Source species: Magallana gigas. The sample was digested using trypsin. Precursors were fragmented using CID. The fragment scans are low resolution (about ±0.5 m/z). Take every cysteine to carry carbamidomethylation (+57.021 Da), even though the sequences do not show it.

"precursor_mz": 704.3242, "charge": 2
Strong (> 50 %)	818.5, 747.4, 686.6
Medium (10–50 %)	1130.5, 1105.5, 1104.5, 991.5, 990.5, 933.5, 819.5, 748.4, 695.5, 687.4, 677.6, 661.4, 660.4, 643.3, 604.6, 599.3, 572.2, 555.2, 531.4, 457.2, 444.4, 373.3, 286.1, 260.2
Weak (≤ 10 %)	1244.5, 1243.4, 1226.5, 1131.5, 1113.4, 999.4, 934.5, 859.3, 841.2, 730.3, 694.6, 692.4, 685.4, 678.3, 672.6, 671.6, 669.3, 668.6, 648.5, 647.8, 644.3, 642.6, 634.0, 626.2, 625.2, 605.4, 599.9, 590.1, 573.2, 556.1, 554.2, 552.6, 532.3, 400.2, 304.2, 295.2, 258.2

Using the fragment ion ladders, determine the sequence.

The precursor ion at m/z 704.3242 carries charge 2+, so its neutral mass is 1406.634 Da.

y ladder, starting at 19.018 for water plus a proton, read from the C-terminus:
y2 260.2: +241.2 = possibly K/Q + L/I (order not shown)
y3 373.3: +113.1 = L/I
y4 444.4: +71.1 = A
y5 531.4: +87.0 = S
y6 660.4: +129.0 = E
y7 747.4: +87.0 = S
y8 818.5: +71.1 = A
y9 933.5: +115.0 = D
y10 990.5: +57.0 = G
y11 1104.5: +114.0 = N
Mass difference, last y ion to MH+: 303.1 = possibly F + R, or M(+15.99) + R (order not shown)

With a proton (1.007) as the starting point, the b ladder from the N-terminus reads:
b2 304.2: +303.2 = possibly F + R, or M(+15.99) + R (order not shown)
b? 590.1: +285.9 = residues not identified by this step

So far the sequence reads {303.2}NGDASESAL{241.2}, with masses in place of the unread parts. I and L are not distinguished.

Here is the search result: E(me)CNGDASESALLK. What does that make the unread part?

303.2: E(me)C(cam), 303.089 by calculation
241.2: LK, 241.179 by calculation
The whole peptide comes to 1406.635 Da, against 1406.634 measured.

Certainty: 0.90
What each peak is:
y7: 747.4
y8: 818.5
b5-H2O: 572.2
b6-H2O: 643.3
precursor-H2O²⁺: 695.5
y11: 1104.5
y6: 660.4
y5: 531.4
y10: 990.5
y7 iso1: 748.4
y8 iso1: 819.5
y9: 933.5
y11 iso1: 1105.5
b11-H2O: 1130.5
b4-H2O: 457.2
y3: 373.3
y2: 260.2
y6 iso1: 661.4
y10 iso1: 991.5
y4: 444.4
b2-H2O: 286.1
b3-H2O: 400.2
b5: 590.1
b12-H2O: 1243.4
y9 iso1: 934.5
y5 iso1: 532.3
b2: 304.2
b8-H2O: 859.3